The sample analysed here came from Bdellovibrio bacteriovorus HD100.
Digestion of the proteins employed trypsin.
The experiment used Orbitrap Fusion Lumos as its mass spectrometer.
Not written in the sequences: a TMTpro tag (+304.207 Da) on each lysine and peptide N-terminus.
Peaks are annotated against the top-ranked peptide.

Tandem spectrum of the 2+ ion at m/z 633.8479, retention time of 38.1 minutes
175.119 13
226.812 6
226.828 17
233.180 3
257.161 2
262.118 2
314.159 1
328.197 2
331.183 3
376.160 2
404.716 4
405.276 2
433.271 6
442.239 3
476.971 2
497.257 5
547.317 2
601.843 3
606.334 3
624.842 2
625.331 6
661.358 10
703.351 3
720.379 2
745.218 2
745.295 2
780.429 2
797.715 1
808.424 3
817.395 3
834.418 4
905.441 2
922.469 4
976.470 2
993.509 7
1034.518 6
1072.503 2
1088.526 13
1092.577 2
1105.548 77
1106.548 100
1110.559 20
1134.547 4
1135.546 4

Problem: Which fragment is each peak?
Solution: y1 (175.119), b3 (661.358), b6 (993.509), prec-NH3^2 (625.331), b1 (433.271), y7 (834.418), b5 (922.469), y4-NH3 (442.239), y5 (606.334), y7-NH3 (817.395), b4 (808.424), y6-NH3 (703.351), y2-NH3 (257.161), y6 (720.379), y3-NH3 (328.197), a4 (780.429), a1 (405.276), b7 (1092.577), prec-H2O^2 (624.842), b6-NH3 (976.470), b5-NH3 (905.441), b2 (547.317), int(NNF) (376.160)

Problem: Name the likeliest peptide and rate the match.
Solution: QNNFNAVR, probability 99%

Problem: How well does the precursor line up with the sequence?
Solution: Error in ppm: +0.9 (calculated m/z 633.8473).